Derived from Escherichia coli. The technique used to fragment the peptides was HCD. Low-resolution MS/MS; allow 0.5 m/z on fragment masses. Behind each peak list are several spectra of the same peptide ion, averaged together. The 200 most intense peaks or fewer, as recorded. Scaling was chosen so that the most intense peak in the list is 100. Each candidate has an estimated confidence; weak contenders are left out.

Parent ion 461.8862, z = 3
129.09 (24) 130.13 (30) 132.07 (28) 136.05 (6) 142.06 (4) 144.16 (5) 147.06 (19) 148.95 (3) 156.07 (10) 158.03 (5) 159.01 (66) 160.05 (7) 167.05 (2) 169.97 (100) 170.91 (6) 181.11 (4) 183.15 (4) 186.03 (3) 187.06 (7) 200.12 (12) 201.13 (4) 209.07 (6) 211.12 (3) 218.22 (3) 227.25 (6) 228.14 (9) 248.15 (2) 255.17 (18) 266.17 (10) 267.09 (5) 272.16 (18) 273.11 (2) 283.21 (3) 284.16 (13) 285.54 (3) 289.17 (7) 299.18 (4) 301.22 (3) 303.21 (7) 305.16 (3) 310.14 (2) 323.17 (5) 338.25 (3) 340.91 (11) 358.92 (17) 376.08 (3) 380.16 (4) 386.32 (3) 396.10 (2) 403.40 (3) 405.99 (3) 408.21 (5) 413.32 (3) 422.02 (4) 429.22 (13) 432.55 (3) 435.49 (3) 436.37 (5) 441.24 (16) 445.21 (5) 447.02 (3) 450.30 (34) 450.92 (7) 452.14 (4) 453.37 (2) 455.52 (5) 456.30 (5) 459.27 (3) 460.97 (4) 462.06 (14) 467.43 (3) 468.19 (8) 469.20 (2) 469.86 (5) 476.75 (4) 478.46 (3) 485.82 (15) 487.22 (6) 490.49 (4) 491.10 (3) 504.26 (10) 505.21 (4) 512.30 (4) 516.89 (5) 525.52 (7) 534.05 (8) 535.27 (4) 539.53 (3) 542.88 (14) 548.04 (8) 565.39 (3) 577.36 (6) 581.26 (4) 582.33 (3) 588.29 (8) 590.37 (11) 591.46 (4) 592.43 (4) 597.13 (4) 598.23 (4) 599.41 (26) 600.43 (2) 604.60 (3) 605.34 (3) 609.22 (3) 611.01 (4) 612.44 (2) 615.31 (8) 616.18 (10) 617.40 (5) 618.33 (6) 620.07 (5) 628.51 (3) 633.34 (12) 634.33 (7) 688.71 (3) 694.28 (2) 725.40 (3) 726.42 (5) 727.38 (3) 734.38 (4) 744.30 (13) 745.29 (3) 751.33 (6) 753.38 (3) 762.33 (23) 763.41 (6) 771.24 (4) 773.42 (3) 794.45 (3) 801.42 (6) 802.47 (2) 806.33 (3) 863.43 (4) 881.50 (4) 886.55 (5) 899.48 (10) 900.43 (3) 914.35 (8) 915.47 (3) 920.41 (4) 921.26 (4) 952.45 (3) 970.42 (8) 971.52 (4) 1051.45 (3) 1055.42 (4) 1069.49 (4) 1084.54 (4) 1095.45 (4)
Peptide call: WLNAHEEGYHK (firm, 99%)
Mods: none; Monoisotopic mass: 1382.6367 Da; Taxon: Escherichia coli
Marked peaks:
imm. W	159.01
y7²⁺	450.30
y1-NH3	130.13
y10²⁺	599.41
y1-H2O	129.09
y6	762.33
y1	147.06
y6³⁺	255.17
a2	272.16
y8²⁺	485.82
y9²⁺	542.88
y3-H2O	429.22
y2	284.16
y6-H2O	744.30
y5	633.34
y10-H2O²⁺	590.37
y7	899.48
y2-H2O	266.17
y4	504.26
b4-NH3	468.19
y8	970.42
imm. Y	136.05
b6	751.33
y6 iso1	763.41
y4 iso1	505.21
y9	1084.54
y8 iso1	971.52
y7 iso1	900.43